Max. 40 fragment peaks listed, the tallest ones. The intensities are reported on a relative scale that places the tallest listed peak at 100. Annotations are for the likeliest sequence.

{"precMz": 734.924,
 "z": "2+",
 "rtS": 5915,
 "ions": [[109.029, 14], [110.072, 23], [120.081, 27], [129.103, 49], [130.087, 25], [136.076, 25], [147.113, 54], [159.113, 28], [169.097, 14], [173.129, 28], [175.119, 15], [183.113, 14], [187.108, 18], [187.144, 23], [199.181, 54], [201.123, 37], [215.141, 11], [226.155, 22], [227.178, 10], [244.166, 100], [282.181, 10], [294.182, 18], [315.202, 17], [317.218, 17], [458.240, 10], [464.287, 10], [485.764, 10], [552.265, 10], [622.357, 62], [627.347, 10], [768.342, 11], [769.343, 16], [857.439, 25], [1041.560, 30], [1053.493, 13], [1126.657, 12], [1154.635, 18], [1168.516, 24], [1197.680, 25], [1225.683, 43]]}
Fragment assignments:
147.11	y_1 +K
244.17	y_2 +P
315.20	y_3 +A
627.35	b_5
857.44	b_7 +TE
485.76	b_8 2+ +I
1041.56	b_9 +A
1154.64	b_10 +L
1225.68	b_11 +A
129.10	y_1-H2O
130.09	y_1-NH3
226.16	y_2-H2O
1197.68	a_11
282.18	int. LAP
Matches:
1) RLLEDTEIALAPK (near certain)
Mods: none; Formula: C65H113N17O21; Intensity explained: 45%; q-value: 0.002; Source protein: Glycine--tRNA ligase (gars-1, Q10039); Measured neutral mass: 1467.833 Da

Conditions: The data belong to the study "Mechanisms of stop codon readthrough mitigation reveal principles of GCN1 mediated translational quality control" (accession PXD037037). Organisms in this study: Caenorhabditis elegans and Homo sapiens. Protein digestion was performed with trypsin. Peptides were fragmented with HCD and the spectra were recorded on Q Exactive HF.